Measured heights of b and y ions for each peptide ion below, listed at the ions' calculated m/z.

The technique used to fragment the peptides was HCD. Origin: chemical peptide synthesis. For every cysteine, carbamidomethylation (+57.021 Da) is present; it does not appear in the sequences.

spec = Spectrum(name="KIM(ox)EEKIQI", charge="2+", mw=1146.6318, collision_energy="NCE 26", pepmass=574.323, mz=np.array([132.102,242.186,260.160,373.245,389.222,444.747,501.340,508.776,510.276,630.382,647.307,759.425,775.402,888.486,906.460,1016.544,1019.544]), intensity=np.array([6,17,56,13,17,7,8,100,21,11,38,19,43,80,60,3,35]), ann=["y1+","b2+","y2+","y3+","b3+","b7++","y4+","b8++","y8++","y5+","b5+","y6+","b6+","b7+","y7+","b8+","y8+"])

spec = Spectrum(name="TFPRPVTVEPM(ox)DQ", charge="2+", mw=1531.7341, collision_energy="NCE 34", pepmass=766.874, mz=np.array([147.076,249.123,262.103,409.139,502.277,506.192,514.282,562.809,599.330,635.234,642.816,698.398,799.446,898.515,1027.557,1031.471,1124.610,1271.645,1284.625,1386.672]), intensity=np.array([14,5,19,12,11,70,1,1,1,1,1,5,7,14,100,1,1,4,5,2]), ann=["y1+","b2+","y2+","y3+","b4+","y4+","b9++","b10++","b5+","y5+","y11++","b6+","b7+","b8+","b9+","y9+","b10+","b11+","y11+","b12+"])

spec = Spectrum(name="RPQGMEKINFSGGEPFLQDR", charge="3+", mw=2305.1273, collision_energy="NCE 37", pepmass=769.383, mz=np.array([175.119,470.755,531.289,570.282,601.311,678.357,699.324,766.370,775.410,827.419,940.503,961.474,1018.495,1054.546,1105.527,1252.596,1366.639]), intensity=np.array([52,10,22,21,12,13,69,10,100,49,9,18,49,8,70,27,10]), ann=["y1+","b8++","y4+","b5+","b10++","y5+","b6+","b14++","y6+","b7+","b8+","y8+","y9+","b9+","y10+","y11+","y12+"])

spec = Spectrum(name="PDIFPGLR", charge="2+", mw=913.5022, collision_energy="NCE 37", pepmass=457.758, mz=np.array([175.119,213.087,221.642,288.203,326.171,345.224,442.277,589.346,702.430,817.457]), intensity=np.array([22,100,2,2,19,4,76,43,46,56]), ann=["y1+","b2+","y4++","y2+","b3+","y3+","y4+","y5+","y6+","y7+"])

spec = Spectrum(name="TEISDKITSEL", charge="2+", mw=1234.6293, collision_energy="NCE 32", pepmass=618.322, mz=np.array([132.102,231.098,261.145,344.182,348.177,431.214,449.224,546.241,562.308,674.336,690.403,787.420,805.430,888.467,892.462,1005.546,1104.542]), intensity=np.array([18,100,3,6,3,4,1,2,2,6,4,10,8,5,39,32,5]), ann=["y1+","b2+","y2+","b3+","y3+","b4+","y4+","b5+","y5+","b6+","y6+","b7+","y7+","b8+","y8+","y9+","b10+"])